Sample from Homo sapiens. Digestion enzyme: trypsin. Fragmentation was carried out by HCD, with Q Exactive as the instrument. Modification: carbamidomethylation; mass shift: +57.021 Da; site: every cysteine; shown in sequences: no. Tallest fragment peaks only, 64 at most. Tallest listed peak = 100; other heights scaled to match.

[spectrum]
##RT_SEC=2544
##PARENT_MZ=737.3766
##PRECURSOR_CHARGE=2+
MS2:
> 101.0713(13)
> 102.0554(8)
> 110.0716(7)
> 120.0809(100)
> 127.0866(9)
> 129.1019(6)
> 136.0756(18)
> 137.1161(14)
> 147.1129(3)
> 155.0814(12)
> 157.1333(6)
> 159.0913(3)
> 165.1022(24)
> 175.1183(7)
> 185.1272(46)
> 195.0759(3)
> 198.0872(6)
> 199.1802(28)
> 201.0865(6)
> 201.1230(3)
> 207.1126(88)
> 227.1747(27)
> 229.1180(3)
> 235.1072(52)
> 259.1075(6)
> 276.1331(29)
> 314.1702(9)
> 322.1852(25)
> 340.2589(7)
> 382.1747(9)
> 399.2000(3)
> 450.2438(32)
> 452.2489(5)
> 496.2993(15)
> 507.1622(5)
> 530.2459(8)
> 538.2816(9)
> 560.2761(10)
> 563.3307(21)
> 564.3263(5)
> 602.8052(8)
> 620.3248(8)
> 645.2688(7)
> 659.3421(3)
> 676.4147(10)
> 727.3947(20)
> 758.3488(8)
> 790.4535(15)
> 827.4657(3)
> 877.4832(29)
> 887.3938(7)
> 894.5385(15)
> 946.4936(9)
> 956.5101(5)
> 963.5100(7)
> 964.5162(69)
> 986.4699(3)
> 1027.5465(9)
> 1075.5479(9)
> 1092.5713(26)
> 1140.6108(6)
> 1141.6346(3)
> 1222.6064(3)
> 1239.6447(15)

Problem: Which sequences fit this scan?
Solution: SFFQSSNLIQHR[+10.0083] (prob. 99%)

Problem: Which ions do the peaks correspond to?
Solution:
185.1272: y1 +R[+10.0083]
322.1852: y2 +H
450.2438: y3 +Q
563.3307: y4 +I
676.4147: y5 +L
790.4535: y6 +N
877.4832: y7 +S
964.5162: y8 +S
1092.5713: y9 +Q
1239.6447: y10 +F
620.3248: y10^2
235.1072: b2 +SF
382.1747: b3 +F
1075.5479: y9-17
538.2816: y9-17^2
1222.6064: y10-17
207.1126: a2
199.1802: int(LI-28)
227.1747: int(LI)
276.1331: int(FQ)
101.0713: imm. Q
110.0716: imm. H
120.0809: imm. F

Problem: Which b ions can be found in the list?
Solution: b2 and b3.